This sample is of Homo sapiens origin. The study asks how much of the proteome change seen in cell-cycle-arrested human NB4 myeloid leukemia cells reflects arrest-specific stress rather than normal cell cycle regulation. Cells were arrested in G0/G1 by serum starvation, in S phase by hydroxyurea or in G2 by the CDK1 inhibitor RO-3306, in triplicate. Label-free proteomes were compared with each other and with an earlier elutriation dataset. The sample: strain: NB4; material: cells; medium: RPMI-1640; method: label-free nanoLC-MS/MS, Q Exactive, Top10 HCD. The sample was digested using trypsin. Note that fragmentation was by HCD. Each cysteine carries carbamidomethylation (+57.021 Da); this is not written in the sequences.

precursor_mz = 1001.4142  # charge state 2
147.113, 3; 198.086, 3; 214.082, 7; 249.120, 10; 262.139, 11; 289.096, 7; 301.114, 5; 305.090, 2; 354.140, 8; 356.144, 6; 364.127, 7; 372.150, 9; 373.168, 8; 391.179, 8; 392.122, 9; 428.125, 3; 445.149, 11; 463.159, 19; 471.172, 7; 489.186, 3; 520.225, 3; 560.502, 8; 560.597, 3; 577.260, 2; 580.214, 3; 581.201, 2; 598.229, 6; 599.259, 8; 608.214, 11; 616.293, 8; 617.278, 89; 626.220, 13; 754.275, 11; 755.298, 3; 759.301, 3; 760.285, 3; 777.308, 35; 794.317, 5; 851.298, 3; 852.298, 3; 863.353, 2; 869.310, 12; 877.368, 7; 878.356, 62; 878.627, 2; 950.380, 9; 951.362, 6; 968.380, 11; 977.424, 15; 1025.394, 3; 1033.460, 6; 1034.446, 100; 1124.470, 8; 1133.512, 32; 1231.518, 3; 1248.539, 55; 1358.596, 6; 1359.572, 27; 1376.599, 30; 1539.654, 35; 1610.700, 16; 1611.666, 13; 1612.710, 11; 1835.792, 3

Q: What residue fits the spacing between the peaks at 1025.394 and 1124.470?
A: Between the peaks lies a gap of 99.076, matching valine (V), for which the residue mass is 99.068.

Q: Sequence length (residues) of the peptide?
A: 18 amino acid residues.

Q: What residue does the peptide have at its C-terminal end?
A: K = lysine.

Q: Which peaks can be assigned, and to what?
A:
* 147.113 = y1
* 214.082 = b3-H2O
* 262.139 = y2
* 289.096 = internal GCA
* 305.090 = internal SGC
* 356.144 = internal PEQ(+0.98)
* 364.127 = a4
* 373.168 = y3-H2O
* 391.179 = y3
* 392.122 = b4
* 445.149 = b5-H2O
* 463.159 = b5
* 471.172 = internal PEQ(+0.98)D
* 520.225 = y4
* 598.229 = a6
* 608.214 = b6-H2O
* 617.278 = y5
* 626.220 = b6
* 754.275 = b7
* 759.301 = y6-H2O
* 760.285 = y6-NH3
* 777.308 = y6
* 851.298 = b8-H2O
* 852.298 = b8-H2O iso1
* 869.310 = b8
* 878.356 = y7
* 968.380 = b9
* 977.424 = y8
* 1025.394 = b10
* 1034.446 = y9
* 1124.470 = b11
* 1133.512 = y10
* 1231.518 = y11-NH3
* 1248.539 = y11
* 1358.596 = y12-H2O
* 1359.572 = y12-NH3
* 1376.599 = y12
* 1539.654 = y13
* 1610.700 = y14

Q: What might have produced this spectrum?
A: {"SSGCAYQDVGVTCPEQ(+0.98)DK": "confident"}

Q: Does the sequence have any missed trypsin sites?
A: Count: 0.